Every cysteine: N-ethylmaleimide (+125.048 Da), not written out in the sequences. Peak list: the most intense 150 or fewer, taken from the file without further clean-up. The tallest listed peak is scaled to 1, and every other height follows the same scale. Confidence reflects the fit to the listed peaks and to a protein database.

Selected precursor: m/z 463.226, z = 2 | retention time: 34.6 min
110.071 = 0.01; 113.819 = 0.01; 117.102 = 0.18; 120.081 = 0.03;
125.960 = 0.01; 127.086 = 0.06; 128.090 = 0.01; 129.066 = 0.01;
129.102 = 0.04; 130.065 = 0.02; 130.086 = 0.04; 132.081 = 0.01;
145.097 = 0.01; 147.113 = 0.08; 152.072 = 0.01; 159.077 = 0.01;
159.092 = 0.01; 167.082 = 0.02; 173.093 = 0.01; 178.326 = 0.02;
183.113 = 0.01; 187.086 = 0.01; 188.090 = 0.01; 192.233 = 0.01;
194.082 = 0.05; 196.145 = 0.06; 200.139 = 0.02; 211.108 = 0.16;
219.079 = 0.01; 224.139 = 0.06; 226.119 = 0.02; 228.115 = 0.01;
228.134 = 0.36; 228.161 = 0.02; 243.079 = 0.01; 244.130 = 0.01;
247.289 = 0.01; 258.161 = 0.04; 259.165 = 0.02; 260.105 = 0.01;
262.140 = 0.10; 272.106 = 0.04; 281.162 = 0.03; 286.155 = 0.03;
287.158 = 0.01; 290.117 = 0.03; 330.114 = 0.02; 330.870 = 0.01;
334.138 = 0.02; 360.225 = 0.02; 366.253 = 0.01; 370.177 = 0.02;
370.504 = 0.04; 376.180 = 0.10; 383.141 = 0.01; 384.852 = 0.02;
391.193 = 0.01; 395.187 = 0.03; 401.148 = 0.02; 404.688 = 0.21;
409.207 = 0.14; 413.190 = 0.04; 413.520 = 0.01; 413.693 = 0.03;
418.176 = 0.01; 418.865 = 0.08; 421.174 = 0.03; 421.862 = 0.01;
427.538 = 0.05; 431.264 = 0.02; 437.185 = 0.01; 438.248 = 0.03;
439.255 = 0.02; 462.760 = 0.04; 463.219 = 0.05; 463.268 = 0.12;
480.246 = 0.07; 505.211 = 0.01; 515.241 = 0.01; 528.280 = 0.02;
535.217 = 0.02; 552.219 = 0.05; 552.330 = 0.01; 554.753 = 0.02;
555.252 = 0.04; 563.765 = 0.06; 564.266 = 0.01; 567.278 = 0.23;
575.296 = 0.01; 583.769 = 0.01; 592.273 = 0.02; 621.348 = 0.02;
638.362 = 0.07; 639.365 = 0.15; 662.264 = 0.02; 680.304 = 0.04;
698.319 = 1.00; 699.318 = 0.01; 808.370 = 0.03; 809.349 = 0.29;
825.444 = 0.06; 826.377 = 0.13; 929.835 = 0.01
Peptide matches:
1. VQMSAFDK [confident, 99%]
Modified residues: none
Molecular formula: C40H64N10O13S
Calculated monoisotopic mass: 924.4375 Da
Share of listed intensity explained: 59%
Backbone bonds with an ion: 7 of 7
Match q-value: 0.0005
Residues the ladder does not order: none
Annotation: 120.081 -> F immonium | 129.102 -> y1-H2O | 130.086 -> y1-NH3 | 147.113 -> y1 | 159.077 -> int. SA | 200.139 -> a2 | 211.108 -> b2-NH3 | 219.079 -> int. MS | 228.134 -> b2 | 244.130 -> y2-H2O | 260.105 -> int. QM | 262.140 -> y2 | 272.106 -> int. MSA-H2O | 290.117 -> int. MSA | 334.138 -> int. AFD | 404.688 -> y7-H2O(2+) | 409.207 -> y3 | 418.176 -> int. QMSA | 421.174 -> int. SAFD | 437.185 -> int. MSAF | 480.246 -> y4 | 567.278 -> y5 | 680.304 -> y6-H2O | 698.319 -> y6 | 699.318 -> y6 M+1 | 808.370 -> y7-H2O | 809.349 -> y7-NH3 | 826.377 -> y7

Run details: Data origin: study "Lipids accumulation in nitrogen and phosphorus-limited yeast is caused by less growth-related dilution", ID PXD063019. Species in the dataset: Yarrowia lipolytica and Rhodotorula toruloides. Experimental condition: strain: IFO0880; material: cells; method: label-free data-dependent acquisition, Orbitrap Fusion Lumos. Digestion protease: trypsin. Fragmentation was carried out by HCD.